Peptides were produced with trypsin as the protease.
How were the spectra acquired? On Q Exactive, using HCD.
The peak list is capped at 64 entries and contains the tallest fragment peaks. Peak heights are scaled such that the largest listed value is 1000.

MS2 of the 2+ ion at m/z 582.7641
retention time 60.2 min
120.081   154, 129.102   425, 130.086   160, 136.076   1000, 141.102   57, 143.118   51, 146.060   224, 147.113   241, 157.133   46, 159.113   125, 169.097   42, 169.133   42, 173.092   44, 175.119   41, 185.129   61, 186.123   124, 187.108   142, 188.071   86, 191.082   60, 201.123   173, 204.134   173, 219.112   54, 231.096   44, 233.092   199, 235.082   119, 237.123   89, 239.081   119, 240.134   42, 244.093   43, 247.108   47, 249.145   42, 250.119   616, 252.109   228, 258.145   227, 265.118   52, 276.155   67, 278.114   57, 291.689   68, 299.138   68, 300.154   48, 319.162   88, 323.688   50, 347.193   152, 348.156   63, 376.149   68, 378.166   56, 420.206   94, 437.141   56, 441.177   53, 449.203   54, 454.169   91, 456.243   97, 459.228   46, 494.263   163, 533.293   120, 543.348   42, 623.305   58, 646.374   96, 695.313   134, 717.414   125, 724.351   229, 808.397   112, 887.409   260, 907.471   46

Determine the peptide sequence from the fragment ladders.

Precursor m/z 582.7641 at 2+ works out to 1163.514 Da neutral mass.

We read the y series from the C-terminus, starting from water plus a proton (19.018):
y1 147.113: +128.095 = K
y2 276.155: +129.042 = E
y3 347.193: +71.038 = A
y4 494.263: +147.070 = F
y5 623.305: +129.042 = E
y6 724.351: +101.046 = T
y7 887.409: +163.058 = Y
Remainder from the last y ion to MH+: 277.11 = maybe N + Y; order not shown

For the b series, read from the N-terminus and start from a proton (1.007):
b2 278.114: +277.107 = maybe N + Y; order not shown
b3 441.177: +163.063 = Y

What the steps support is (277.107 Da)YTEFAEK; they leave the rest open.

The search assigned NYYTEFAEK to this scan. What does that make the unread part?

The gap of 277.107 is NY, calculated 277.106.
Its calculated mass is 1163.514 Da, and the precursor gives 1163.514.

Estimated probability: 99%
Peaks accounted for: 136.076: imm Y; 250.119: a2; 129.102: y1-18; 887.409: y7; 147.113: y1; 724.351: y6; 258.145: y2-18; 494.263: y4; 130.086: y1-17; 120.081: imm F; 347.193: y3; 237.123: internal YT-28; 276.155: y2; 348.156: internal EFA; 623.305: y5; 278.114: b2; 378.166: internal TEF; 219.112: internal FA; 449.203: internal TEFA; 441.177: b3; 265.118: internal YT; 247.108: internal YT-18; 231.096: internal TE
Another precursor seems to contribute: RKEM[Oxidation]LQDIAILTDGK, 3+, precursor 582.98. Ions: 204.134: y2; 319.162: y3; 420.206: y4; 533.293: y5; 646.374: y6; 717.414: y7